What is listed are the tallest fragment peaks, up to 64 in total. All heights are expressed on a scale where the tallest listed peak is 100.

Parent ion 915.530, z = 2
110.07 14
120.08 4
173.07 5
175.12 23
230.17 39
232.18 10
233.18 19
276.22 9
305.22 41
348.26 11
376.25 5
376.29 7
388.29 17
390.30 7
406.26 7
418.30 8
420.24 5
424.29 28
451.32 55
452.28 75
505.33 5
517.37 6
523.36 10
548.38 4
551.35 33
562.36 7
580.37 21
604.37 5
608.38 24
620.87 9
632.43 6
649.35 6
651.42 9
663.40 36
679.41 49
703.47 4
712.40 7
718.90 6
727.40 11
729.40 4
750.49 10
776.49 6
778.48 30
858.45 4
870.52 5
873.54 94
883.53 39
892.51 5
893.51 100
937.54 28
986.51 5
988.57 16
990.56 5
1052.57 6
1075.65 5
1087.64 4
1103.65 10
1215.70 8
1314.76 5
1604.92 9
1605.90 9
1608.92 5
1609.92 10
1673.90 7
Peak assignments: immonium F = 120.08; cleaved tag = 305.22; a1 = 424.29; y1 = 451.32; b1 = 452.28; a2 = 523.36; b2 = 551.35; y2-H2O = 562.36; y2 = 580.37; b3 = 608.38; a4 = 651.42; y3-CH4SO = 663.40; b4 = 679.41; y3 = 727.40; a5 = 750.49; y4-CH4SO = 776.49; b5 = 778.48; y5-CH4SO = 873.54; precursor-CH4SO^2 = 883.53; b6 = 893.51; y5 = 937.54; y6-CH4SO = 988.57; b7 = 990.56; y6 = 1052.57; a8 = 1075.65; y7-CH4SO = 1087.64; b8 = 1103.65; y9-CH4SO = 1215.70; y10-CH4SO = 1314.76
Matches:
1) [TMTpro]-FVGAVDPIM[Oxidation]EK[TMTpro] 0.99
Organism: Mus musculus; Residues the ladder does not order: none

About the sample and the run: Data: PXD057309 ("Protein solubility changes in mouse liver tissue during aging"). Organism: Mus musculus. Conditions of this sample: run type: fraction series; material: liver; fraction: 48. Digest: trypsin. Instrument: Orbitrap Exploris 480; fragmentation: HCD.